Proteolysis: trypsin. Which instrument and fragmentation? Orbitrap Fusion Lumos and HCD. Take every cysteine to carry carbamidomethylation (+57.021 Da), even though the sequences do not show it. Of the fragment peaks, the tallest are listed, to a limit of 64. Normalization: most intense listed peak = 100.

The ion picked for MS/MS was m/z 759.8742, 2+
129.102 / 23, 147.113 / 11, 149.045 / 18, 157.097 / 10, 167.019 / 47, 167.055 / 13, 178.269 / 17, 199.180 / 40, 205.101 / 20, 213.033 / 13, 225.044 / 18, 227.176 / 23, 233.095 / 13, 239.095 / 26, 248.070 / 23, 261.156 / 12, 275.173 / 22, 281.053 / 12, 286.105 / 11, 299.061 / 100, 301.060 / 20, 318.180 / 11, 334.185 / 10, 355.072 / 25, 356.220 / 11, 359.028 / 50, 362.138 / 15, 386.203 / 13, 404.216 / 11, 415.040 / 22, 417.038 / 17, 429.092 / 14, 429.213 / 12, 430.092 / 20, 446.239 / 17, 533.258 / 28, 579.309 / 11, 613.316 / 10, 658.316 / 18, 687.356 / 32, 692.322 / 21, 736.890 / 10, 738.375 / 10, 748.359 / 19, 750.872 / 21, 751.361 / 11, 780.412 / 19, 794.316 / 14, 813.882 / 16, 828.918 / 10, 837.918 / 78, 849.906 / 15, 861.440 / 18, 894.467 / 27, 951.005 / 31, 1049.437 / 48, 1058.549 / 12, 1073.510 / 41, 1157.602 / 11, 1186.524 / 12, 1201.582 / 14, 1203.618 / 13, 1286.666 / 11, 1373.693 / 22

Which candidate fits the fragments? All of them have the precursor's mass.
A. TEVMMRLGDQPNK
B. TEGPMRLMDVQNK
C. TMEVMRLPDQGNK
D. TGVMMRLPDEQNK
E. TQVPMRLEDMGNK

It's C: TMEVMRLPDQGNK.

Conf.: 99%
Peak labels:
  129.102 y1-H2O
  147.113 y1
  205.101 a2
  233.095 b2
  261.156 y2
  318.180 y3
  362.138 b3
  386.203 y7^2+
  429.213 y4-NH3
  446.239 y4
  579.309 y10^2+
  658.316 y6
  748.359 b6
  750.872 p-H2O^2+
  751.361 p-NH3^2+
  861.440 b7
  1058.549 y9
  1073.510 b9
  1157.602 y10
  1201.582 b10
  1286.666 y11